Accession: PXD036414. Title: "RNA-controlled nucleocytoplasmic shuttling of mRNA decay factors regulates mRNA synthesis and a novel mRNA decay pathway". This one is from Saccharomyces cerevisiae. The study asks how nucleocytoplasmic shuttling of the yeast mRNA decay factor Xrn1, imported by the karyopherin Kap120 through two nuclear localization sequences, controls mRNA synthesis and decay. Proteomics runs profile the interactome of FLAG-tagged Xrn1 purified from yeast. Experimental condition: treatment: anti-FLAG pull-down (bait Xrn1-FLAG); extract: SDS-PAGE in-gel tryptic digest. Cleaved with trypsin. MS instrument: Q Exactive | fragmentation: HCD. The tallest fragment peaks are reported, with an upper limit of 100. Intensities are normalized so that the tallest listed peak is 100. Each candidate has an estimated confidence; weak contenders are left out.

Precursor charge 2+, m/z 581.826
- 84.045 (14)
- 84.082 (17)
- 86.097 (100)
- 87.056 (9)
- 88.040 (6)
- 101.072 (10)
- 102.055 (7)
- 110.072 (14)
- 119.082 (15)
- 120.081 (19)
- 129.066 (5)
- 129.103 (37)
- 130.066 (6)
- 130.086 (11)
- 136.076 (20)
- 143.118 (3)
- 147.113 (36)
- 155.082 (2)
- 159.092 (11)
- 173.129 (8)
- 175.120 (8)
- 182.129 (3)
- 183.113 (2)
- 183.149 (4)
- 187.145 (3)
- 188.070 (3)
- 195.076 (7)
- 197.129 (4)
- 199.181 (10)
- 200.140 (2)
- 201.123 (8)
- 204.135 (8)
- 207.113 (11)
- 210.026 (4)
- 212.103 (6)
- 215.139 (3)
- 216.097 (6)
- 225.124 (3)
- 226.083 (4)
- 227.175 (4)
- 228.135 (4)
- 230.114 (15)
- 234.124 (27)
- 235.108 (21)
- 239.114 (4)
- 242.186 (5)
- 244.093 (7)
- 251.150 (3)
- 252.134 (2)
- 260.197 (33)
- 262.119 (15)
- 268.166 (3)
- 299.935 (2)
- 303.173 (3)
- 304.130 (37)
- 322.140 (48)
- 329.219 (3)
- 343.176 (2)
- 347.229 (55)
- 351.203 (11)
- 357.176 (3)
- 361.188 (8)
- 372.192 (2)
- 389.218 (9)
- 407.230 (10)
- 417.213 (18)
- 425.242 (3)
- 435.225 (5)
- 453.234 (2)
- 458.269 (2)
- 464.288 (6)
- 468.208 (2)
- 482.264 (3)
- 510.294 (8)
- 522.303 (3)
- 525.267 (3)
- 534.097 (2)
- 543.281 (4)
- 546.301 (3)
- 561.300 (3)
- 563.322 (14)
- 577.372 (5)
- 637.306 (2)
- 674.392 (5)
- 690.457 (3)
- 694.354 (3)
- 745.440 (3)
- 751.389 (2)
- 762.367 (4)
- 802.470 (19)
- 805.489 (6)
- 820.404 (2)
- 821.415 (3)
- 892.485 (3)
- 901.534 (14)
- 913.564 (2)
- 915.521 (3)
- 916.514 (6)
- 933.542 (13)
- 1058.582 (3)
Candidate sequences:
1) TQQDILLFGK (prob. 0.99)
Modifications: none
Molecular formula: C53H87N13O16
Calculated mass: 1161.6394 Da
Protein's organism: Saccharomyces cerevisiae
Measured neutral mass: 1161.637 Da
Order taken from the database: T1-Q2
Annotation: 84.045 imm. Q-NH3, 84.082 imm. K-NH3, 86.097 imm. L/I, 88.040 imm. D, 101.072 imm. Q, 120.081 imm. F, 129.103 y1-H2O, 130.086 y1-NH3, 147.113 y1, 204.135 y2, 212.103 b2-H2O, 230.114 b2, 351.203 y3, 357.176 internal QDI, 458.269 y8-H2O++, 464.288 y4, 522.303 y9-H2O++, 577.372 y5, 690.457 y6, 805.489 y7, 916.514 y8-NH3, 933.542 y8